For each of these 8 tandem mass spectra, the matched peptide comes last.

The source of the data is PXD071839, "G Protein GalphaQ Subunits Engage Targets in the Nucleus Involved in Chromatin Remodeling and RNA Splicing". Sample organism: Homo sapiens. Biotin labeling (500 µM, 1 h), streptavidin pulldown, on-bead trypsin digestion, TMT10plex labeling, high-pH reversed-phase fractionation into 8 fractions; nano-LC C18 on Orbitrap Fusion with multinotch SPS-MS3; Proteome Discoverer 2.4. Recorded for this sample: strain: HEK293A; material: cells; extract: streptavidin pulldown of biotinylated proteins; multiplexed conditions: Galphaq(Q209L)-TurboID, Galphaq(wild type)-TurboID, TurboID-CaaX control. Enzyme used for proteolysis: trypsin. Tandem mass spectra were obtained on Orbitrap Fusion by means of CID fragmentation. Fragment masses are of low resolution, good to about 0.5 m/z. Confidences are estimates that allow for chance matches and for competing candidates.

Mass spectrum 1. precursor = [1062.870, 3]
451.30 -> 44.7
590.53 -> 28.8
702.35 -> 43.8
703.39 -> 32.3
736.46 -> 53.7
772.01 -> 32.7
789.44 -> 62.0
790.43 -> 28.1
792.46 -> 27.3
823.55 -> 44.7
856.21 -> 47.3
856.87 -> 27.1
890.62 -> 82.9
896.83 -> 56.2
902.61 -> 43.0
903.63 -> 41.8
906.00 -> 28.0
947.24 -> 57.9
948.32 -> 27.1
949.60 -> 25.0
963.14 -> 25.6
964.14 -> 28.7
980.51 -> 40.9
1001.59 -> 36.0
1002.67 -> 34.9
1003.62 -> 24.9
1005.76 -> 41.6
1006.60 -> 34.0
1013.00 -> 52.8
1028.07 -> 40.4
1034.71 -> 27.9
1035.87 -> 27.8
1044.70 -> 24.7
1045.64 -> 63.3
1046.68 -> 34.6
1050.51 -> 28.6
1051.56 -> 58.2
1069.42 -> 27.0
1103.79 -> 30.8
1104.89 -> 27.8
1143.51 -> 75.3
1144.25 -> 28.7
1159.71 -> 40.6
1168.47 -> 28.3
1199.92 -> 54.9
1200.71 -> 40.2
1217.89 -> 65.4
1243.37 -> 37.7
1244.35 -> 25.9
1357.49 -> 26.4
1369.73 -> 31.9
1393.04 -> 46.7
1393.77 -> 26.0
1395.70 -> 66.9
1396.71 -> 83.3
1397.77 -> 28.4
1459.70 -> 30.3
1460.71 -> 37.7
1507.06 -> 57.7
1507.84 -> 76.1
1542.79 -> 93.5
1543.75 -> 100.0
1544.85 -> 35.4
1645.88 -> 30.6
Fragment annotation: {"702.35": "y6", "789.44": "y7 +S", "902.61": "y8 +L", "1001.59": "y9 +V", "1159.71": "y11 +SA", "1460.71": "y14 +TSI", "896.83": "y17²⁺ +FPS", "1069.42": "y20²⁺ +ESE", "792.46": "b5", "1050.51": "b7 +EE", "590.53": "b8²⁺ +E", "1395.70": "b10 +SE", "1542.79": "b11 +F", "1143.51": "b19²⁺", "1199.92": "b20²⁺ +L", "1243.37": "b21²⁺ +S", "1357.49": "b23²⁺ +DL", "1393.04": "b24²⁺ +A", "1507.06": "b26²⁺ +DL", "1005.76": "b16-H2O²⁺", "790.43": "y7 13C", "1543.75": "b11 13C"}
Proposed peptides:
#1 (tmtpro)-DSTLAEEESEFPSTSISAVLSDLADLR - high
Modified residues: a TMTpro tag on the N-terminus | Monoisotopic mass: 3185.5788 Da | Intensity explained: 39% | Bond coverage: 14 of 26 | Source protein: Ubiquitin carboxyl-terminal hydrolase 34 (USP34, Q70CQ2) | Neutral mass: 3185.588 Da

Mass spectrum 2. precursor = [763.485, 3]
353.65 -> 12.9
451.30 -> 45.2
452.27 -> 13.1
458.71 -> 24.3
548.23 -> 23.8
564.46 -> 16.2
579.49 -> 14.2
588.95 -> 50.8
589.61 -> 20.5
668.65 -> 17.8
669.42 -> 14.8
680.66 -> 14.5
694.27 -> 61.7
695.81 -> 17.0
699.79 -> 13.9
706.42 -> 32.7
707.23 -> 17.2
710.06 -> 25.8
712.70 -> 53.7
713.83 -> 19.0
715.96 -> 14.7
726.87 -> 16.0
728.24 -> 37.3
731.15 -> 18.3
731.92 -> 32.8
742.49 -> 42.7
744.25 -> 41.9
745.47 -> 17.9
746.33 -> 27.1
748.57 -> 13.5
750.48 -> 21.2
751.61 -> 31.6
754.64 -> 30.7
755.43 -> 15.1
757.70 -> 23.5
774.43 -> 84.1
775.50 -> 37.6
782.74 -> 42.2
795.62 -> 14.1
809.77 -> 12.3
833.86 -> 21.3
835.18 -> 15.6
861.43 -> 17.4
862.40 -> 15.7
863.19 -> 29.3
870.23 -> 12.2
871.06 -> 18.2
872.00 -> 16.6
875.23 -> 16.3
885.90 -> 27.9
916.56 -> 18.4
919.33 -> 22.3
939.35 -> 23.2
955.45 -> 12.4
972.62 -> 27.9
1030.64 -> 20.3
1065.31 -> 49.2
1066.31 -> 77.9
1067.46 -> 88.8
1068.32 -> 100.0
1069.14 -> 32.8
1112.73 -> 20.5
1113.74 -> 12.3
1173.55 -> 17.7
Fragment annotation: {"451.30": "y1 +K(tmtpro)", "564.46": "y2 +I", "774.43": "y4 +PL", "1112.73": "y7 +PLQ", "871.06": "y10²⁺ +PVK(tmtpro)", "548.23": "b2 +(tmtpro)-NE", "744.25": "b4 +PV", "588.95": "b5²⁺ +K(tmtpro)", "694.27": "b7²⁺ +PL", "863.19": "b10²⁺ +QPL", "452.27": "y1 13C", "775.50": "y4 13C", "1113.74": "y7 13C"}
Proposed peptides:
#1 (tmtpro)-NEPVK(tmtpro)PLQPLIK(tmtpro) - very high
Modified residues: a TMTpro tag on the N-terminus, a TMTpro tag on K5 and a TMTpro tag on K12 | Monoisotopic mass: 2287.4449 Da | Intensity explained: 25% | Bond coverage: 7 of 11 | Source protein: Serine/threonine-protein kinase Nek4 (NEK4, P51957) | Neutral mass: 2287.433 Da

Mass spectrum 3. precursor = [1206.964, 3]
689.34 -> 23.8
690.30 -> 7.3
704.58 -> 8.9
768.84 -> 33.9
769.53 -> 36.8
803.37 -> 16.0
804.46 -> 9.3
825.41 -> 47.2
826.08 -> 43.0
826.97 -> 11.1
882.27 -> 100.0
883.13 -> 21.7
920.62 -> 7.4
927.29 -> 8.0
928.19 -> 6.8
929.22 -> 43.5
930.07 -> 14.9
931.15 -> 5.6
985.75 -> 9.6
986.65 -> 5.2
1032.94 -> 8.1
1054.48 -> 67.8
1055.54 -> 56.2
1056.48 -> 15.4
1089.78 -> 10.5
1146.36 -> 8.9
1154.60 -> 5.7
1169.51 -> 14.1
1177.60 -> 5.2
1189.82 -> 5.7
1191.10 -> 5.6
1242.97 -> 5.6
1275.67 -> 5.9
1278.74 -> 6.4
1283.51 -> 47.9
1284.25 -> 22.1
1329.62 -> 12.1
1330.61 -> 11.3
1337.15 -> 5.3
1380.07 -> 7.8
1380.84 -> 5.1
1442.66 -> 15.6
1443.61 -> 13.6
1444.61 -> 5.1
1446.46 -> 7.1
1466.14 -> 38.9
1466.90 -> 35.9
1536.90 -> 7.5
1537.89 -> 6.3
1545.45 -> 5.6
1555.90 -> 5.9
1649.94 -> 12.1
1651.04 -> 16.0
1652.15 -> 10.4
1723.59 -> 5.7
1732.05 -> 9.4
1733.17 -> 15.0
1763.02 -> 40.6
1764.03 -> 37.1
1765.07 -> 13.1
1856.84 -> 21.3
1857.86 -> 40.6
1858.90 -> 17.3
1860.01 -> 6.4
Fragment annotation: {"1054.48": "y9", "1169.51": "y10 +D", "1329.62": "y11 +C(cam)", "1442.66": "y12 +L", "1555.90": "y13 +I", "1856.84": "y16 +PGF", "929.22": "y16²⁺", "985.75": "y17²⁺ +L", "1278.74": "b6", "704.58": "b7²⁺ +E", "1536.90": "b8 +E", "768.84": "b8²⁺", "1649.94": "b9 +I", "1763.02": "b10 +L", "882.27": "b10²⁺", "1283.51": "b17²⁺", "1651.04": "b23²⁺", "825.41": "b9²⁺ or y7-H2O", "1032.94": "b13²⁺ or y18-H2O²⁺", "1055.54": "y9 13C", "1330.61": "y11 13C", "1443.61": "y12 13C", "1537.89": "b8 13C", "1764.03": "b10 13C"}
Proposed peptides:
#1 (tmtpro)-LK(tmtpro)GIEEEEILPGFILC(cam)DPNNLC(cam)HSGR - high
Modified residues: a TMTpro tag on the N-terminus, a TMTpro tag on K2, carbamidomethylation on C16 and carbamidomethylation on C22 | Monoisotopic mass: 3617.8831 Da | Intensity explained: 55% | Bond coverage: 11 of 25 | Source protein: Eukaryotic peptide chain release factor GTP-binding subunit ERF3A (GSPT1, P15170) | Neutral mass: 3617.870 Da

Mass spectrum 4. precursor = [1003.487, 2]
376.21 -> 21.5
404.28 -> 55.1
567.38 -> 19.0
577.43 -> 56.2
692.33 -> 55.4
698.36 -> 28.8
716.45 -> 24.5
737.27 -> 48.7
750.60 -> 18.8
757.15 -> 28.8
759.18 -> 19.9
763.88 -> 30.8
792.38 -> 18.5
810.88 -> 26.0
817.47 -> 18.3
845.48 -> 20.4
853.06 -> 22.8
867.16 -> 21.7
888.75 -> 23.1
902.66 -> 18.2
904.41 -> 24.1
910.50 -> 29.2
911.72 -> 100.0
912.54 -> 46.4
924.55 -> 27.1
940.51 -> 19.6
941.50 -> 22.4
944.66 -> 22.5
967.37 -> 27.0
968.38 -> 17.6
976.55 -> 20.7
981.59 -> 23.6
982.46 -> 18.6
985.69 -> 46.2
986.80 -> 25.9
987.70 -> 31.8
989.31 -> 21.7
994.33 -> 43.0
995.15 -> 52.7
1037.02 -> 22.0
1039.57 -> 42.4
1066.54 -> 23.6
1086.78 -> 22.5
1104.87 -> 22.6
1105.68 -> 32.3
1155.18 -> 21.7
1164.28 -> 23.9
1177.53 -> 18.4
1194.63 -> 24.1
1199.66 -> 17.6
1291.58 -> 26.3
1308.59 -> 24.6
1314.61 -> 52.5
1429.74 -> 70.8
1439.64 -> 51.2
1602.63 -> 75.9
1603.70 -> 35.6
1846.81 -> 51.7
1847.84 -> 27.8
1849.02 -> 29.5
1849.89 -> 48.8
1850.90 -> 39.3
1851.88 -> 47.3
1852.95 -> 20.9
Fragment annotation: {"577.43": "y5", "692.33": "y6 +D", "967.37": "y8 +C(cam)D", "1066.54": "y9 +V", "1194.63": "y10 +Q", "1308.59": "y11 +N", "1439.64": "y12 +M", "1602.63": "y13 +Y", "404.28": "b1 +(tmtpro)-V", "567.38": "b2 +Y", "698.36": "b3 +M", "940.51": "b5 +NQ", "1039.57": "b6 +V", "1199.66": "b7 +C(cam)", "1314.61": "b8 +D", "1429.74": "b9 +D", "1177.53": "y10-NH3", "1291.58": "y11-NH3", "376.21": "a1", "994.33": "prec-H2O²⁺", "968.38": "y8 13C", "1603.70": "y13 13C"}
Proposed peptides:
#1 (tmtpro)-VYMNQVC(cam)DDTITSR - very high
Modified residues: a TMTpro tag on the N-terminus and carbamidomethylation on C7 | Monoisotopic mass: 2004.9570 Da | Intensity explained: 39% | Bond coverage: 9 of 13 | Source protein: Armadillo repeat-containing X-linked protein 3 (ARMCX3, Q9UH62) | Neutral mass: 2004.959 Da

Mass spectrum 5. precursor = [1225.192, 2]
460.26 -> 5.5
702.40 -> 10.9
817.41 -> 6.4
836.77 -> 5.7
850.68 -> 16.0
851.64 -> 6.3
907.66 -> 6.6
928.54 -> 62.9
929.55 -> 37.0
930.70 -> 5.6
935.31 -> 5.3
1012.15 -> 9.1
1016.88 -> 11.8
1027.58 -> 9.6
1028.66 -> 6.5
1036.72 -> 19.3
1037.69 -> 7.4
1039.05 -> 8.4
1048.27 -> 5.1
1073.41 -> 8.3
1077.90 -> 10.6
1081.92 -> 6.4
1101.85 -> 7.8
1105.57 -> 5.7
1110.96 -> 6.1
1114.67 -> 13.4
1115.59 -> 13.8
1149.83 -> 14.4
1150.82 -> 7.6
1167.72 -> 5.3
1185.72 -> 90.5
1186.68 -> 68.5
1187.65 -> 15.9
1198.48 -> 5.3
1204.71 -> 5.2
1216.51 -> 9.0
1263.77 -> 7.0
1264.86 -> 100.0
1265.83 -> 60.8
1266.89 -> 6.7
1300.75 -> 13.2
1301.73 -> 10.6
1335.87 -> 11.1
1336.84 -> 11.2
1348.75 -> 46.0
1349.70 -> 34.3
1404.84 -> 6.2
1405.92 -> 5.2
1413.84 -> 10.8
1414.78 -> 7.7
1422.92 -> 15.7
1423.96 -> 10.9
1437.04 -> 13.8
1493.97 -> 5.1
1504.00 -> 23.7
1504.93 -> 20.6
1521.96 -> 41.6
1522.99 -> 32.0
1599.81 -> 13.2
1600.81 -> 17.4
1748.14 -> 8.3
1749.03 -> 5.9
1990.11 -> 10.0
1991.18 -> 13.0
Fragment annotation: {"460.26": "y4", "702.40": "y6 +LE", "928.54": "y8 +PE", "1027.58": "y9 +V", "1114.67": "y10 +S", "1185.72": "y11 +A", "1300.75": "y12 +D", "1413.84": "y13 +I", "1599.81": "y15 +GE", "1016.88": "y16²⁺ +K(tmtpro)", "850.68": "b2 +(tmtpro)-LK(tmtpro)", "907.66": "b3 +G", "1036.72": "b4 +E", "1149.83": "b5 +I", "1264.86": "b6 +D", "1335.87": "b7 +A", "1422.92": "b8 +S", "1521.96": "b9 +V", "1748.14": "b11 +PE", "1990.11": "b13 +LE", "1167.72": "y11-H2O", "1404.84": "b8-H2O", "1504.00": "b9-H2O", "1493.97": "a9", "1216.51": "prec-H2O²⁺", "851.64": "b2 13C", "929.55": "y8 13C", "1028.66": "y9 13C", "1037.69": "b4 13C", "1150.82": "b5 13C", "1186.68": "y11 13C", "1265.83": "b6 13C", "1301.73": "y12 13C", "1336.84": "b7 13C", "1414.78": "y13 13C", "1423.96": "b8 13C", "1522.99": "b9 13C", "1749.03": "b11 13C", "1991.18": "b13 13C"}
Proposed peptides:
#1 (tmtpro)-LK(tmtpro)GEIDASVPELEGDLR - very high
Modified residues: a TMTpro tag on the N-terminus and a TMTpro tag on K2 | Monoisotopic mass: 2448.3721 Da | Intensity explained: 74% | Bond coverage: 11 of 16 | Source protein: Neuroblast differentiation-associated protein AHNAK (AHNAK, Q09666) | Neutral mass: 2448.369 Da

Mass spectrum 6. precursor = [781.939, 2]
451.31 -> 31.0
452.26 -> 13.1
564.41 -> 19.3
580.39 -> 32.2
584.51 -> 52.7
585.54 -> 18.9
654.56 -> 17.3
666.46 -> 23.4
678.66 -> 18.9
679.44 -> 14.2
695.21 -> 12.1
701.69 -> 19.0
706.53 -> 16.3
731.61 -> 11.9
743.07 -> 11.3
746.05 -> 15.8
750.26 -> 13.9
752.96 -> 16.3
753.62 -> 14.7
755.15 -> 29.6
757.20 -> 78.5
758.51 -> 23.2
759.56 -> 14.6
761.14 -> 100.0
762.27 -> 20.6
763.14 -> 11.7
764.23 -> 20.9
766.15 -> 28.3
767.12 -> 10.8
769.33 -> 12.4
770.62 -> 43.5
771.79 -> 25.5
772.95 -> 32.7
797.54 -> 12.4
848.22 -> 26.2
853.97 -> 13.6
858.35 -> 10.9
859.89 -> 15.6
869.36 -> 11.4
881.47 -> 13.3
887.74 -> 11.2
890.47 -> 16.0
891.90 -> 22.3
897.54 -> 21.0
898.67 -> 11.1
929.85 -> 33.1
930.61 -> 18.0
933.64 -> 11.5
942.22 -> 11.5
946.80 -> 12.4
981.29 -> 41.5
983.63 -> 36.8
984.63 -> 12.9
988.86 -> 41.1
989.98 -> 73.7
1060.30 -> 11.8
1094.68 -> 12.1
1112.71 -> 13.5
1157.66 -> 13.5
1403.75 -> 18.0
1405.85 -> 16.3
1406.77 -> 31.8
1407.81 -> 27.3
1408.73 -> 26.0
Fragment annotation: {"451.31": "y1 +K(tmtpro)", "580.39": "y2 +E", "897.54": "y5 +MAD", "1157.66": "y7 +FL", "666.46": "b3 +(tmtpro)-TFL", "797.54": "b4 +M", "983.63": "b6 +AD", "1112.71": "b7 +E", "1094.68": "b7-H2O", "772.95": "prec-H2O²⁺", "452.26": "y1 13C", "898.67": "y5 13C", "984.63": "b6 13C"}
Proposed peptides:
#1 (tmtpro)-TFLMADEK(tmtpro) - high
Modified residues: a TMTpro tag on the N-terminus and a TMTpro tag on K8 | Monoisotopic mass: 1561.8671 Da | Intensity explained: 18% | Bond coverage: 5 of 7 | Source protein: Microtubule-actin cross-linking factor 1, isoforms 6/7 (MACF1, O94854) | Neutral mass: 1561.863 Da

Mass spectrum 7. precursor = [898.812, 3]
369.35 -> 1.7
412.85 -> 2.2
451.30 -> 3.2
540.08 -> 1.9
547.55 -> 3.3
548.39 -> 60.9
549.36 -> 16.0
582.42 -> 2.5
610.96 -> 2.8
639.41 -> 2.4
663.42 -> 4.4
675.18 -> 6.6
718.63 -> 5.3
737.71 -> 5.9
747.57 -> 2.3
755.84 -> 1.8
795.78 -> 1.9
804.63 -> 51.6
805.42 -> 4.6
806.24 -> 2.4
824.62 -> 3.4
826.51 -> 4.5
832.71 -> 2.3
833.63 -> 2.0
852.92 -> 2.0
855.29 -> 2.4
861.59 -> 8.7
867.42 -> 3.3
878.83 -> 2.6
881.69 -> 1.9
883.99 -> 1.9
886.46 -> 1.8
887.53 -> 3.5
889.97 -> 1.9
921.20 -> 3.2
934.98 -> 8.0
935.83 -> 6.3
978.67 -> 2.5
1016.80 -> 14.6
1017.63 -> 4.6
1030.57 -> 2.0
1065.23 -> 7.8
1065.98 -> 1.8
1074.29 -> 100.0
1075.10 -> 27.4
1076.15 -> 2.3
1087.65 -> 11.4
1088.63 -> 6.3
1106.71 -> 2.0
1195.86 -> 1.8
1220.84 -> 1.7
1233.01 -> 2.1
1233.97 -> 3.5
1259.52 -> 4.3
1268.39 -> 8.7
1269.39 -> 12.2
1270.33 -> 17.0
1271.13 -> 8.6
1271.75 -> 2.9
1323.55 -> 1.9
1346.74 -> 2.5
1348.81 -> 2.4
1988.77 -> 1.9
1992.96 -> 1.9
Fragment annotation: {"451.30": "y1 +K(tmtpro)", "548.39": "y2 +P", "663.42": "y3 +D", "826.51": "y4 +Y", "1030.57": "y6 +GF", "1087.65": "y7 +G", "1259.52": "y9 +GD", "1346.74": "y10 +S", "887.53": "y17²⁺", "824.62": "b2 +(tmtpro)-K(tmtpro)S", "412.85": "b2²⁺", "978.67": "b4 +PG", "1106.71": "b6 +GA", "582.42": "b7²⁺ +G", "1220.84": "b8 +G", "610.96": "b8²⁺", "639.41": "b9²⁺ +G", "1348.81": "b10 +A", "675.18": "b10²⁺", "718.63": "b11²⁺ +S", "804.63": "b13²⁺ +GD", "861.59": "b15²⁺ +GG", "934.98": "b16²⁺ +F", "1016.80": "b17²⁺ +Y", "1074.29": "b18²⁺ +D", "1065.23": "b18-H2O²⁺", "549.36": "y2 13C"}
Proposed peptides:
#1 (tmtpro)-K(tmtpro)SPGGAGGGASGDGGFYDPK(tmtpro) - very high
Modified residues: a TMTpro tag on the N-terminus, a TMTpro tag on K1 and a TMTpro tag on K20 | Monoisotopic mass: 2693.4231 Da | Intensity explained: 67% | Bond coverage: 16 of 19 | Source protein: Isoform Alpha of Nectin-2 (NECTIN2, Q92692-2) | Neutral mass: 2693.414 Da

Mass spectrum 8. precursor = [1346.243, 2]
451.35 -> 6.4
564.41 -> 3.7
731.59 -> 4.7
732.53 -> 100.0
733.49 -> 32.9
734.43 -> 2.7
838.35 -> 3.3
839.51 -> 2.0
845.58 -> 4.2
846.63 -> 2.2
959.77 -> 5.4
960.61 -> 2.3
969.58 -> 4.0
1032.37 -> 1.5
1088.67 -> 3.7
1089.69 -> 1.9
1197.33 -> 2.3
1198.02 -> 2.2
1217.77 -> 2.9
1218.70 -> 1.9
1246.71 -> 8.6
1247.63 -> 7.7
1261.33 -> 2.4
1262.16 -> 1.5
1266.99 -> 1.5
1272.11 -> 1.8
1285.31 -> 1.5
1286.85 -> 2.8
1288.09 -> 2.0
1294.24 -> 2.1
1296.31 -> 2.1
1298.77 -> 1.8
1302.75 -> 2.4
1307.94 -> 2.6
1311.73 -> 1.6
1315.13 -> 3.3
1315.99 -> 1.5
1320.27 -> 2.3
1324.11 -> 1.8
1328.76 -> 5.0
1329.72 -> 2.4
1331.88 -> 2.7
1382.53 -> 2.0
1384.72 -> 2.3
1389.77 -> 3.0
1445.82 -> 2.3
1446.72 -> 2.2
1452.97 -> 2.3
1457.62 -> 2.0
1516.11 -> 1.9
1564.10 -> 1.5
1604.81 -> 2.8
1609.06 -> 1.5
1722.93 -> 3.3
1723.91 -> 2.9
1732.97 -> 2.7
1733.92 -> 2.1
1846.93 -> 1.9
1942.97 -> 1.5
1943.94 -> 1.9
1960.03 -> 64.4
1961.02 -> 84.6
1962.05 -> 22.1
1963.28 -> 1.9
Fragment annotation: {"451.35": "y1 +K(tmtpro)", "564.41": "y2 +L", "732.53": "y4 +PA", "845.58": "y5 +I", "959.77": "y6 +N", "1088.67": "y7 +E", "1217.77": "y8 +E", "1445.82": "y10 +VE", "1722.93": "y12 +NY", "969.58": "b9", "1246.71": "b11 +NY", "1732.97": "b15", "1846.93": "b16 +N", "1960.03": "b17 +I", "838.35": "b8-H2O", "1942.97": "b17-NH3", "733.49": "y4 13C", "846.63": "y5 13C", "960.61": "y6 13C", "1089.69": "y7 13C", "1247.63": "b11 13C", "1446.72": "y10 13C", "1723.91": "y12 13C", "1733.92": "b15 13C", "1943.94": "b17-NH3 13C", "1961.02": "b17 13C"}
Proposed peptides:
#1 (ac)-SVLISQSVINYVEEENIPALK(tmtpro) - very high
Modified residues: acetylation on the N-terminus and a TMTpro tag on K21 | Monoisotopic mass: 2690.4703 Da | Intensity explained: 77% | Bond coverage: 9 of 20 | Source protein: Kinase D-interacting substrate of 220 kDa (KIDINS220, Q9ULH0) | Neutral mass: 2690.471 Da